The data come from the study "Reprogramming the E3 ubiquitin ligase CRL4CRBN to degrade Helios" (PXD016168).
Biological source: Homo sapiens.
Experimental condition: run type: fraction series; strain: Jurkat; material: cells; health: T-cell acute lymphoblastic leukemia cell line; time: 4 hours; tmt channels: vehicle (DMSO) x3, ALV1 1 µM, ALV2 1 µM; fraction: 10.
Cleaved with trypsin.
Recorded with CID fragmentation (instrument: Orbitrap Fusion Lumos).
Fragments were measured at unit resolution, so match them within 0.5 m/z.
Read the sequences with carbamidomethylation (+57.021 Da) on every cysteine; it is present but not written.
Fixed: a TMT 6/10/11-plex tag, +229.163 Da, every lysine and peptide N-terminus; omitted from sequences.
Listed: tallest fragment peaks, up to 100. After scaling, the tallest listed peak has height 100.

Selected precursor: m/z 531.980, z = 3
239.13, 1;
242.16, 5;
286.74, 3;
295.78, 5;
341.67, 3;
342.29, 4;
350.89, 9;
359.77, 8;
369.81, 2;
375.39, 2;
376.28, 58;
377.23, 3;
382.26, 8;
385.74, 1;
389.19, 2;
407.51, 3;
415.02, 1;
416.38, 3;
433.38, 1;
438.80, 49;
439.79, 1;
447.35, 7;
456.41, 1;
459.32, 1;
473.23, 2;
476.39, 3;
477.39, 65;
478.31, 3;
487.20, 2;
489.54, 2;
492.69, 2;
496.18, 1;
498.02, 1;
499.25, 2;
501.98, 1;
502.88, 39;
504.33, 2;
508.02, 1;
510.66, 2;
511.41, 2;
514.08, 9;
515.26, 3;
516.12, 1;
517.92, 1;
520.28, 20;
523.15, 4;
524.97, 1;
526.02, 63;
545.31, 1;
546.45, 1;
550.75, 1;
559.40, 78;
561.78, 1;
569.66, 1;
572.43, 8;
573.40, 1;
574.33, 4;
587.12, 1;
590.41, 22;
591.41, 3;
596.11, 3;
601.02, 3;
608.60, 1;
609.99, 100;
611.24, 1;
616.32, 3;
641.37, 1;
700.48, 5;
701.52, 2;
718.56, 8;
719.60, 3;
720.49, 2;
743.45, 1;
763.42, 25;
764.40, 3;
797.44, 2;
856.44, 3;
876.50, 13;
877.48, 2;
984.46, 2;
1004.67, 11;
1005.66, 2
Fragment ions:
376.28 → y1 +K
477.39 → y2 +T
590.41 → y3 +L
295.78 → y3^2+
718.56 → y4 +Q
359.77 → y4^2+
416.38 → y5^2+ +L
487.20 → b2 +EQ
616.32 → b3 +E
763.42 → b4 +F
382.26 → b4^2+
876.50 → b5 +L
438.80 → b5^2+
1004.67 → b6 +Q
502.88 → b6^2+
559.40 → b7^2+ +L
609.99 → b8^2+ +T
572.43 → y3-H2O
700.48 → y4-H2O
350.89 → y4-H2O^2+
601.02 → b8-H2O^2+
526.02 → p-H2O^3+
377.23 → y1 iso1
478.31 → y2 iso1
573.40 → y3-H2O iso1
591.41 → y3 iso1
719.60 → y4 iso1
764.40 → b4 iso1
877.48 → b5 iso1
1005.66 → b6 iso1
Best hit: EQEFLQLTK (99%)
Modifications: only the fixed ones | Formula: C67[13C]8H122N14[15N]2O21 | Monoisotopic mass: 1592.9180 Da | Intensity explained: 83% | Cleavages seen: 7 of 8 | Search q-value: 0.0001 | Source protein: Kelch repeat and BTB domain-containing protein 8 (KBTBD8, Q8NFY9) | Protein's organism: Homo sapiens | Neutral mass: 1592.918 Da